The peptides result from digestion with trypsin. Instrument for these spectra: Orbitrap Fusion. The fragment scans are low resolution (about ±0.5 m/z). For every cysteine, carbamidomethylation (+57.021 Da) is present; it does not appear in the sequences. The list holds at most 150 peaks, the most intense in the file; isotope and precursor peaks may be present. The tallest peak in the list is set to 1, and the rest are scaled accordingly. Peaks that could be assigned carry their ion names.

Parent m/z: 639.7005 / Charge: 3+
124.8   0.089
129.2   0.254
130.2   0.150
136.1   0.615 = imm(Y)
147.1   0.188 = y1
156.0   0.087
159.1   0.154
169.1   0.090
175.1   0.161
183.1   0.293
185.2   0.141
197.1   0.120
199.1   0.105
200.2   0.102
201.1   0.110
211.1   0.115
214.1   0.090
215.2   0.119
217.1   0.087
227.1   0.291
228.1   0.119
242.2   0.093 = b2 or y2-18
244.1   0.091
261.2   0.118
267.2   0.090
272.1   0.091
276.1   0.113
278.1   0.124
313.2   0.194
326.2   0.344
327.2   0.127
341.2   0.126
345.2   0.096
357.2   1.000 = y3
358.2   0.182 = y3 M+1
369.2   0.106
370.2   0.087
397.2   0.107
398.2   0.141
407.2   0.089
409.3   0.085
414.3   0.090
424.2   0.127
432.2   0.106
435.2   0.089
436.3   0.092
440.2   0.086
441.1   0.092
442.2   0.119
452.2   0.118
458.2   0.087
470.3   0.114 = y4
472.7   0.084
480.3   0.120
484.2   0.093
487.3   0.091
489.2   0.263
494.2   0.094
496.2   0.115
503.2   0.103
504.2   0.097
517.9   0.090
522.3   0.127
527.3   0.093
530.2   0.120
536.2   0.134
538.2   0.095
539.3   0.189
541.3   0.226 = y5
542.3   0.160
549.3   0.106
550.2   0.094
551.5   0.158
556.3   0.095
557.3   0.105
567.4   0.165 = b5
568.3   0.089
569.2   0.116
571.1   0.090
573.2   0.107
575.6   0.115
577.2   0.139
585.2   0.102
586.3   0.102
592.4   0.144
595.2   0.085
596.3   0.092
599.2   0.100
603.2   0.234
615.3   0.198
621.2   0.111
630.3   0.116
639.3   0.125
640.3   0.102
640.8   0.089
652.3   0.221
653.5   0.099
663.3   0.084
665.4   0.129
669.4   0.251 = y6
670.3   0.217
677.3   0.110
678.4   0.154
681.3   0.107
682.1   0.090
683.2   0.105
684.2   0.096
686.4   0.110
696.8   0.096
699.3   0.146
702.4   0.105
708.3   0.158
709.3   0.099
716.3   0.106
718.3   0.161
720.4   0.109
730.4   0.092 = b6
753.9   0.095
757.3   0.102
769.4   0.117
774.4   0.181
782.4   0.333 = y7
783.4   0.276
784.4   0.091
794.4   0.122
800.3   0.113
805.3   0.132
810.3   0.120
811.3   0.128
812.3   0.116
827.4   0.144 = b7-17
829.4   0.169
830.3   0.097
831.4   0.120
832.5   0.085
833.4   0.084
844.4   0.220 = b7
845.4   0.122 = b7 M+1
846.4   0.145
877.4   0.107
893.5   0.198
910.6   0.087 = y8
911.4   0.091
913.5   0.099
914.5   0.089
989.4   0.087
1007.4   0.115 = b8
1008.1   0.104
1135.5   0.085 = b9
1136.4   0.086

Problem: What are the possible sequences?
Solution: KLPEVYNYQLQALPIK (0.99)